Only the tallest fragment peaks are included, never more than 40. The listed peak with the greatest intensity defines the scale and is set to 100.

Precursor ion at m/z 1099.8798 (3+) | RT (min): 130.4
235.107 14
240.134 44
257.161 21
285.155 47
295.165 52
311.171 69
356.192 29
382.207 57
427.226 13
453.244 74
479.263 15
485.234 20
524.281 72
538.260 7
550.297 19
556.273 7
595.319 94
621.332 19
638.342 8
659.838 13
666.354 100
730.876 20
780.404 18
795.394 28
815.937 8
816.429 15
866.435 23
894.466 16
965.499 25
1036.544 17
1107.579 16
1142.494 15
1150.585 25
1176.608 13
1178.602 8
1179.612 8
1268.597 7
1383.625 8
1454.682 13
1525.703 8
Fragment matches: 295.165 (y2) | 1268.597 (y12) | 1383.625 (y13) | 1525.703 (y15) | 285.155 (b4) | 382.207 (b5) | 453.244 (b6) | 524.281 (b7) | 595.319 (b8) | 666.354 (b9) | 1150.585 (b15) | 816.429 (b11-H2O) | 1178.602 (b29-H2O 2+) | 257.161 (a4) | 235.107 (internal-AY) | 240.134 (internal-AAP) | 311.171 (internal-AAAP) | 479.263 (internal-PAAAAP) | 485.234 (internal-PAASAS)
Best candidate: AAAAPAAAAPAASASPAAAVAAAAADDKTAGDDLSAYL
How sure: strong
Modified residues: none
Error: +0.5 ppm
Explained intensity: 69%
Cleavages seen: 11 of 37
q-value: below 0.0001
Protein: Protein kinase domain-containing protein (CHLRE_10g457700v5, A0A2K3DBM5)
Position in protein: 333-370

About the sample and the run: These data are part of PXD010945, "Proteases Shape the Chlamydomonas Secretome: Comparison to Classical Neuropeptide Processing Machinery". Species: Chlamydomonas reinhardtii. The sample: material: soluble secretome of mating gametes; extract: SDS-PAGE gel slice, tryptic digest. Digested with trypsin. Data were collected on Orbitrap Fusion.